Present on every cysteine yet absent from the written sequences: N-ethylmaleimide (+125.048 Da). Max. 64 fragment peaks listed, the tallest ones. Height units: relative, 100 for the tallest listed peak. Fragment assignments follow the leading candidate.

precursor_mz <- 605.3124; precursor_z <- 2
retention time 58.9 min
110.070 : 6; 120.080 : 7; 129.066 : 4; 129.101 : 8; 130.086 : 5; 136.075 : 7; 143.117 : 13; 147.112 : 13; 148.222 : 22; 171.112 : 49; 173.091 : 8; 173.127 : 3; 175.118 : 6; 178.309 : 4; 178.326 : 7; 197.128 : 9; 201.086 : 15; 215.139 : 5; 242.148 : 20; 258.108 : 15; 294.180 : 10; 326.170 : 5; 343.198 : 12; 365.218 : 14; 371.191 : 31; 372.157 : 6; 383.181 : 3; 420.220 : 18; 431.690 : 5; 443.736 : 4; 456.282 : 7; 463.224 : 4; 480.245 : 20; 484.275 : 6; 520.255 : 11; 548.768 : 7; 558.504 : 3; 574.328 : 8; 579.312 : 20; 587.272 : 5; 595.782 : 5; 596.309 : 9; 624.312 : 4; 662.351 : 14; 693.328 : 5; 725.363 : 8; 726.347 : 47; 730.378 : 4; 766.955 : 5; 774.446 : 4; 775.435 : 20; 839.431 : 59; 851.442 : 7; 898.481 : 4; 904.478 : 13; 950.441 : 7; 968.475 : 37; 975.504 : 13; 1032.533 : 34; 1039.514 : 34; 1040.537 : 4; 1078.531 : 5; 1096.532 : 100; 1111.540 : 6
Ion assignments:
120.08	immonium F
129.07	internal GA
129.10	y1-H2O
130.09	y1-NH3
143.12	a2
147.11	y1
171.11	b2
173.09	internal AE-CO
201.09	internal AE
242.15	b3
258.11	internal GAE
294.18	y2
343.20	a4
365.22	y3
371.19	b4
420.22	y7 2+
456.28	a5
480.25	y4
484.28	b5
520.26	y9 2+
548.77	y10 2+
579.31	y5
596.31	precursor-H2O 2+
662.35	y6-CH4SO
726.35	y6
730.38	b7
775.44	y7-CH4SO
839.43	y7
904.48	y8-CH4SO
968.48	y8
1032.53	y10-CH4SO
1039.51	y9
1078.53	y10-H2O
1096.53	y10
Ranked matches:
* IGAEIM(+15.99)VDAFK	99%
Share of listed intensity explained: 79%; Backbone bonds with an ion: 10 of 10; Order not fixed by the main ion series: none

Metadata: The study covers Yarrowia lipolytica and Rhodotorula toruloides. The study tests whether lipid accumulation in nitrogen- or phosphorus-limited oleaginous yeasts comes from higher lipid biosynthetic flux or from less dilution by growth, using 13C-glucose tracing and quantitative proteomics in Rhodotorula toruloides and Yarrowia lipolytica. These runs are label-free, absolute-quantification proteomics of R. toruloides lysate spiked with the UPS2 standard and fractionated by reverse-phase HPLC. Conditions of this sample: strain: IFO0880; material: cells; method: label-free data-dependent acquisition, Orbitrap Fusion Lumos. enzyme=trypsin. Fragmentation by HCD.